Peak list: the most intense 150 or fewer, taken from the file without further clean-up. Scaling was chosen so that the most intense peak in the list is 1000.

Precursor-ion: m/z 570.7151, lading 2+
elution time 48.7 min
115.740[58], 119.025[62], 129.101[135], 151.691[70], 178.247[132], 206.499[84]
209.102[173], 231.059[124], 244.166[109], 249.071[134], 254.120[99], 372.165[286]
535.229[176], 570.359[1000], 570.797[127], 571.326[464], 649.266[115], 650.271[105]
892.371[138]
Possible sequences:
- HAYYNQDDD | 0.99
Molecular formula: C48H61N13O20
Calculated monoisotopic mass: 1139.4156 Da
Precursor error: +0.1 ppm
Matched intensity: 28%
Backbone bonds with an ion: 5 of 8
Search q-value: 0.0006
Stretches of unproven order: H1-A2, Q6-D7
Ion assignments: y2 at 249.071, b2 at 209.102, b3 at 372.165, b4 at 535.229, b5 at 649.266, y2-H2O at 231.059

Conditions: Protease used: trypsin. Ion dissociation was performed by HCD.